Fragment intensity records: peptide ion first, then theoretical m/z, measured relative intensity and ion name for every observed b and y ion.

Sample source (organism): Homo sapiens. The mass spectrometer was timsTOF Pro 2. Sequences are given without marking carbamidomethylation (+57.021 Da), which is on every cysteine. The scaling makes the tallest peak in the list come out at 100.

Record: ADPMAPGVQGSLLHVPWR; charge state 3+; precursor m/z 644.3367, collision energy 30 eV
<415.16, 100> b4
<458.25, 99> y3
<486.20, 78> b5
<557.32, 59> y4
<694.38, 100> y5
<723.40, 79> y13 2+
<758.92, 84> y14 2+
<807.46, 66> y6
<872.97, 85> y16 2+
<920.55, 9> y7
<1007.58, 55> y8
<1064.60, 70> y9
<1348.75, 46> y12

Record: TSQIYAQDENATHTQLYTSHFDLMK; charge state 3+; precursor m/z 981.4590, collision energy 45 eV
<317.15, 100> b3
<430.23, 49> b4
<506.26, 46> y4
<593.29, 34> b5
<653.33, 36> y5
<664.33, 46> b6
<810.90, 52> y13 2+
<861.42, 58> y14 2+
<896.94, 53> y15 2+
<953.96, 63> y16 2+
<1076.99, 34> b19 2+
<1140.02, 72> y19 2+
<1141.53, 36> y9
<1175.54, 68> y20 2+
<1257.07, 48> y21 2+
<1459.64, 35> b13

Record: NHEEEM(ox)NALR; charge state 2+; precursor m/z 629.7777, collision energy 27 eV
<252.11, 42> b2
<381.15, 71> b3
<620.32, 100> y5
<639.24, 50> b5
<749.36, 49> y6
<878.40, 41> y7
<1007.45, 46> y8
<1084.44, 22> b9

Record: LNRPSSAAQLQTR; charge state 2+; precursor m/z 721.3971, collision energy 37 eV
<384.24, 34> b3
<481.29, 43> b4
<726.39, 33> b7
<787.44, 16> y7
<925.48, 100> b9
<1038.57, 35> b10
<1058.56, 59> y10

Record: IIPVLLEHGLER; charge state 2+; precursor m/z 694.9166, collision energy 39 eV
<324.23, 26> b3
<423.30, 27> b4
<474.27, 27> y4
<536.38, 20> b5
<611.33, 27> y5
<649.46, 27> b6
<740.37, 66> y6
<778.51, 19> b7
<853.45, 100> y7
<966.54, 53> y8
<1065.61, 7> y9
<1162.66, 31> y10

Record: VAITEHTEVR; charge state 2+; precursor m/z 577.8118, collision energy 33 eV
<403.23, 70> y3
<504.28, 63> y4
<641.34, 68> y5
<770.38, 54> y6
<871.43, 100> y7
<980.50, 56> b9
<984.51, 59> y8